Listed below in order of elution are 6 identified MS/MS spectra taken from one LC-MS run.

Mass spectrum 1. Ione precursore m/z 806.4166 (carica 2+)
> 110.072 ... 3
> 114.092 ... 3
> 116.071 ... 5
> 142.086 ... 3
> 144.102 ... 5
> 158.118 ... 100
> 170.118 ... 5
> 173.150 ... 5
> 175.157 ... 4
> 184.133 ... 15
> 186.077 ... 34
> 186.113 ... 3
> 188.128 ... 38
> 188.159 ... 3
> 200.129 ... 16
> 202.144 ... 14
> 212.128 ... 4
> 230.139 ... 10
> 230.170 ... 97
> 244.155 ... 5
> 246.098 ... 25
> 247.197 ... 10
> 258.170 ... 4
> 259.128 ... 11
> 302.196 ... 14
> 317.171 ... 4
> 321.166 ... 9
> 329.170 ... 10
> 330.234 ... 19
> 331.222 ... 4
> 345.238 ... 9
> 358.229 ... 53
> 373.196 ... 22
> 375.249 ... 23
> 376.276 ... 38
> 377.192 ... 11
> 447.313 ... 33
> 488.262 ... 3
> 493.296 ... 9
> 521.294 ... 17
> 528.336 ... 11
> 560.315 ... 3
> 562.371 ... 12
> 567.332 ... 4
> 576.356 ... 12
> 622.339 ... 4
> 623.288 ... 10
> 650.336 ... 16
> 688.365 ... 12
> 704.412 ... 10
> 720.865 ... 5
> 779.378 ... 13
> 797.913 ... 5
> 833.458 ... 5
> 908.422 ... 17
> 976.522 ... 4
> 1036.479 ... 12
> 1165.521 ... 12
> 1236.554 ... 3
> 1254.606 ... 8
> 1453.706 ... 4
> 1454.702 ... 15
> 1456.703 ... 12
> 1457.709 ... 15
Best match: (+229.16)-QYEEEQEAK(+229.16) (prob. 0.99)
Chemical formula: C64[13C]8H112N14[15N]2O25
Cleavages seen: 8 of 8
Peak identities:
230.170,tag ion
330.234,a1
358.229,b1
376.276,y1
447.313,y2
493.296,a2
521.294,b2
576.356,y3
622.339,a3
650.336,b3
704.412,y4
779.378,b4
833.458,y5
908.422,b5
1036.479,b6
1165.521,b7
1236.554,b8
1254.606,y8

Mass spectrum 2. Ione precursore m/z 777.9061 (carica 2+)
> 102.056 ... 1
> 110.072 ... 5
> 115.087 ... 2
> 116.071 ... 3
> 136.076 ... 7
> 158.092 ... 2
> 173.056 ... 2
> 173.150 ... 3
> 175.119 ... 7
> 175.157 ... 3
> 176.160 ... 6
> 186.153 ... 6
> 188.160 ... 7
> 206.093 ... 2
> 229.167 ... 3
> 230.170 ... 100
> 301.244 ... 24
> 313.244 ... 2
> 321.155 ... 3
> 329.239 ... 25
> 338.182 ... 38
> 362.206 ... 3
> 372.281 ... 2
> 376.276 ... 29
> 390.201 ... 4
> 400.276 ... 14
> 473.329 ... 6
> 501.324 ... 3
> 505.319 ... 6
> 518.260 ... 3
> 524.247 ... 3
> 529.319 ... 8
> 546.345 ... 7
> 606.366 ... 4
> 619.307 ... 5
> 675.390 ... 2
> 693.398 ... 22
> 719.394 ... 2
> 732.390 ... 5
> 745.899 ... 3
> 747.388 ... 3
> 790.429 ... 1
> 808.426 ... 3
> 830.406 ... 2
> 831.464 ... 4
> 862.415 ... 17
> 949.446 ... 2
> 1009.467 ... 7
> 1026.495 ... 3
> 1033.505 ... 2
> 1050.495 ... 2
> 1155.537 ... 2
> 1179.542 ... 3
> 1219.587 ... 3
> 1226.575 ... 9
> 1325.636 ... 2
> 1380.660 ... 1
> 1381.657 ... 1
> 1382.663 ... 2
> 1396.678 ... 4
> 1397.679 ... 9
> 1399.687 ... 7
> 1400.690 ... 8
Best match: (+229.16)-VAEW(+31.99)DSTEK(+229.16) (prob. 0.90)
Chemical formula: C62[13C]8H109N13[15N]2O24
Cleavages seen: 8 of 8
Taxon: Mus musculus
Peak identities:
102.056,Imm-E
230.170,tag ion
301.244,a1
329.239,b1
372.281,a2
376.276,y1
400.276,b2
501.324,a3
505.319,y2
529.319,b3
606.366,y3
675.390,y4-H2O
693.398,y4
719.394,a4
747.388,b4
808.426,y5
862.415,b5
949.446,b6
1009.467,y6-NH3
1026.495,y6
1050.495,b7
1155.537,y7
1179.542,b8
1226.575,y8

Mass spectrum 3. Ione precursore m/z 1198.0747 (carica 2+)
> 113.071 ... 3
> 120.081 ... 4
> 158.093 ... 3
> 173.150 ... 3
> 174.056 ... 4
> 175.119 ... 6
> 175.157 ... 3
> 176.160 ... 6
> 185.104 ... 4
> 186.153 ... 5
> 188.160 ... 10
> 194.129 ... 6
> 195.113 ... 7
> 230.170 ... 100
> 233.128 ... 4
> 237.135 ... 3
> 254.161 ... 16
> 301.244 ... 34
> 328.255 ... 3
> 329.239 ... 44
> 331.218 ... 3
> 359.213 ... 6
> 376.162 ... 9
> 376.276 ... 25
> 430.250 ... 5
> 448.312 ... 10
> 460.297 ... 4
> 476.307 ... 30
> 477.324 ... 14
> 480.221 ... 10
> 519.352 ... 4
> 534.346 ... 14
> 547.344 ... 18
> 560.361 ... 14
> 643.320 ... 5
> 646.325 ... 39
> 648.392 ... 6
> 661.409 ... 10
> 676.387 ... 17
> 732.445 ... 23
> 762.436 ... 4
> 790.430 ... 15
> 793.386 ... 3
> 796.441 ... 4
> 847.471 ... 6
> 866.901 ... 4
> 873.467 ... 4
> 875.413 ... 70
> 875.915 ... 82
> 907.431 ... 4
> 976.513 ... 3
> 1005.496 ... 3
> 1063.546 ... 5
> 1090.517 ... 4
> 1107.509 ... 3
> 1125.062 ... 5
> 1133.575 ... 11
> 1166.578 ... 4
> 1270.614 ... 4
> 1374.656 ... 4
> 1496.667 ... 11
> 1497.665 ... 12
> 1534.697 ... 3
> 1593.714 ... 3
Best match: (+229.16)-EATDPRPYEAENAIESW(+31.99)R (prob. 0.90)
Chemical formula: C100[13C]4H156N27[15N]O37
Cleavages seen: 9 of 17
Taxon: Mus musculus
Peak identities:
158.093,y1-NH3
175.119,y1
230.170,tag ion
331.218,a1
359.213,b1
376.162,y2-NH3
430.250,b2
480.221,y3
643.320,int. PRPYE
646.325,b4
793.386,y6
866.901,y14-NH3^2+
875.413,y14^2+
875.915,y14^2+ 13C
907.431,y7
1107.509,y9
1496.667,y12
1497.665,y12 13C

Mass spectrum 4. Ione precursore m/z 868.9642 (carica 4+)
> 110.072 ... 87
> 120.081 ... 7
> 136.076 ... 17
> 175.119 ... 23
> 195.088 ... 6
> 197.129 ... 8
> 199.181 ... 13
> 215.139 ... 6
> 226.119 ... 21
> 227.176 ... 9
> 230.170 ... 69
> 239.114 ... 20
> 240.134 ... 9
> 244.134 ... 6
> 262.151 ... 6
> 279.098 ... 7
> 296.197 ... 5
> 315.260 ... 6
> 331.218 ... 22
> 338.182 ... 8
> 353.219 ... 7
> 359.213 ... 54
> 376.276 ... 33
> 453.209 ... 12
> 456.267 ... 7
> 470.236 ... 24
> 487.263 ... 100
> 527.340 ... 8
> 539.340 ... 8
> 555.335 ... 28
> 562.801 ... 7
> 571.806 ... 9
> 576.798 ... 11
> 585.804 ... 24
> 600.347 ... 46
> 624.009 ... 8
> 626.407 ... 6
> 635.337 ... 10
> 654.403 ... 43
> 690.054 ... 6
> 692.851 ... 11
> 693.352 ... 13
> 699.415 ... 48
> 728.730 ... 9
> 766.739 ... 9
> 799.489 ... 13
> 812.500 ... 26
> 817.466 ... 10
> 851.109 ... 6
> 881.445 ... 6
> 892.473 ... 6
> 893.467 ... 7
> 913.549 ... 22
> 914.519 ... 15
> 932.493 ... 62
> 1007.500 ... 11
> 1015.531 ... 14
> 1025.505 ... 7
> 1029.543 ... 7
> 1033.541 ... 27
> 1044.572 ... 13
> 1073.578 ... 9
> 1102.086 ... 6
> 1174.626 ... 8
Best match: (+229.16)-EPVVYDTHVN(+0.98)K(+229.16)QVVDDTC(+57.02)TLVIPQSR at M+1 (prob. 0.90)
Chemical formula: C146[13C]8H249N37[15N]2O49S
Cleavages seen: 21 of 25
Taxon: Mus musculus
Peak identities:
110.072,Imm-H
136.076,Imm-Y
175.119,y1
197.129,int. PV
215.139,int. TL
226.119,int. PQ
230.170,tag ion
239.114,int. TH
244.134,y4^2+
262.151,y2
279.098,int. YD
296.197,int. PVV
331.218,a1
338.182,int. THV
359.213,b1
453.209,int. DTHV
456.267,b2
470.236,y4-NH3
487.263,y4
527.340,a3
555.335,b3
576.798,b8-H2O^2+
585.804,b8^2+
600.347,y5
624.009,b12^3+
626.407,a4
635.337,b9^2+
654.403,b4
690.054,b14^3+
692.851,b10^2+
693.352,b10^2+ 13C
699.415,y6
766.739,b16^3+
812.500,y7
817.466,b5
913.549,y8
932.493,b6
1015.531,b7-H2O
1033.541,b7
1044.572,y16^2+
1073.578,y9
1102.086,y17^2+
1174.626,y10

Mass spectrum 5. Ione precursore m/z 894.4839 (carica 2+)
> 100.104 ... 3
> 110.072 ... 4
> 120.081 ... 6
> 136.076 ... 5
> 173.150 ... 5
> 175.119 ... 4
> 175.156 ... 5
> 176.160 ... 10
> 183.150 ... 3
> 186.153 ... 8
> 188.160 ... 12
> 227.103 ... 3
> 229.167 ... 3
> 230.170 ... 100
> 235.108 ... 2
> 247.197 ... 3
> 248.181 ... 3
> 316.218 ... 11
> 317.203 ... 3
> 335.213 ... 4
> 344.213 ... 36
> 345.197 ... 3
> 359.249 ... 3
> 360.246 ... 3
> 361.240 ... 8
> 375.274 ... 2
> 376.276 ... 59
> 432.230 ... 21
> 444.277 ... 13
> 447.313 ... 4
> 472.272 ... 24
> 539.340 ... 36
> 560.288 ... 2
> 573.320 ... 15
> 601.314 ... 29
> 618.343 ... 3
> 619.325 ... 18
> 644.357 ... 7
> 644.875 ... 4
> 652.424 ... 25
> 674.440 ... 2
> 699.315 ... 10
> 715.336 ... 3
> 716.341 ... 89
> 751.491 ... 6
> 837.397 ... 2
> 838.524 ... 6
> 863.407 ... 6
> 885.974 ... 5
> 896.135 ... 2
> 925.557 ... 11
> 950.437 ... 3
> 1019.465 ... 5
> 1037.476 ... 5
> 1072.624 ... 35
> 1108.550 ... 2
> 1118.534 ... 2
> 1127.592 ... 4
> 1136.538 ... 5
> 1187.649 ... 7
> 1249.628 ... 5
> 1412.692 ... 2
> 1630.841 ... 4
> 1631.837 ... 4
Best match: (+229.16)-NQEN(+0.98)FSSVLYK(+229.16) (prob. 0.99)
Chemical formula: C75[13C]8H128N16[15N]2O25
Cleavages seen: 10 of 10
Taxon: Mus musculus
Peak identities:
120.081,Imm-F
136.076,Imm-Y
230.170,tag ion
235.108,int. FS
316.218,a1
344.213,b1
359.249,y1-NH3
376.276,y1
444.277,a2
472.272,b2
539.340,y2
573.320,a3
601.314,b3
652.424,y3
699.315,b4-NH3
716.341,b4
751.491,y4
838.524,y5
863.407,b5
885.974,parent-NH3^2+
925.557,y6
950.437,b6
1019.465,b7-H2O
1037.476,b7
1072.624,y7
1108.550,a8
1118.534,b8-H2O
1136.538,b8
1187.649,y8
1249.628,b9
1412.692,b10

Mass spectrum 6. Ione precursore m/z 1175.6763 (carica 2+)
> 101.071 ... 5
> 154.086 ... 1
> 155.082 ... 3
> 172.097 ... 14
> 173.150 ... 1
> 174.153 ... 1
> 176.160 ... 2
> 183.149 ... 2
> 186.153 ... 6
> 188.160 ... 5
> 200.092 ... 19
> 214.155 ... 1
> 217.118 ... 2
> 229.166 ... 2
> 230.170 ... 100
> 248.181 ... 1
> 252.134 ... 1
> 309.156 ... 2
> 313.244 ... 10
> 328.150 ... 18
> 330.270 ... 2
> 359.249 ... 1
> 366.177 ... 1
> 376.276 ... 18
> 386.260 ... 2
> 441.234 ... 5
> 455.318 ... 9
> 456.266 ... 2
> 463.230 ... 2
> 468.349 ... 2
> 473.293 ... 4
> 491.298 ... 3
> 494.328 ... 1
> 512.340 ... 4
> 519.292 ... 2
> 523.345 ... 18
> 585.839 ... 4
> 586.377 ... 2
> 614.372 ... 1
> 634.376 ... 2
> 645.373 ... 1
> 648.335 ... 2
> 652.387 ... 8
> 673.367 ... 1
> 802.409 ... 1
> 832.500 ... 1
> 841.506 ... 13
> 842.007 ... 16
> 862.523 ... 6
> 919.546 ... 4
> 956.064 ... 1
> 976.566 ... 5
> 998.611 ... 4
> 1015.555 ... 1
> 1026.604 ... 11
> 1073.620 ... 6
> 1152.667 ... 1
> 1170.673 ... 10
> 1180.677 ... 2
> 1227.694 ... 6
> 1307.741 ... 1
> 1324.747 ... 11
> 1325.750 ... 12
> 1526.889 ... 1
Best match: (+229.16)-VQILDK(+100.02)PGPPGGPIEFK(+229.16) (prob. 0.85)
Chemical formula: C104[13C]8H178N22[15N]2O30
Cleavages seen: 10 of 16
Taxon: Mus musculus
Peak identities:
101.071,Imm-Q
230.170,tag ion
252.134,int. PGP
309.156,int. GPPG
359.249,y1-NH3
376.276,y1
463.230,int. PGPPGG
519.292,int. PPGGPI
523.345,y2
585.839,y9^2+
634.376,y3-H2O
652.387,y3
862.523,y5
919.546,y6
976.566,y7
998.611,a6
1026.604,b6
1073.620,y8
1152.667,y9-H2O
1170.673,y9
1180.677,b8
1227.694,y10
1324.747,y11
1325.750,y11 13C

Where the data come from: Sample origin: Mus musculus. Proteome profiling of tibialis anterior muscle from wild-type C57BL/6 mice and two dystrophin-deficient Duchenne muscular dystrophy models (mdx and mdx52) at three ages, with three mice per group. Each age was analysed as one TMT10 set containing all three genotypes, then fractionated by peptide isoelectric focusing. The enzyme used for digestion was trypsin. Spectra from Q Exactive, fragmentation method HCD.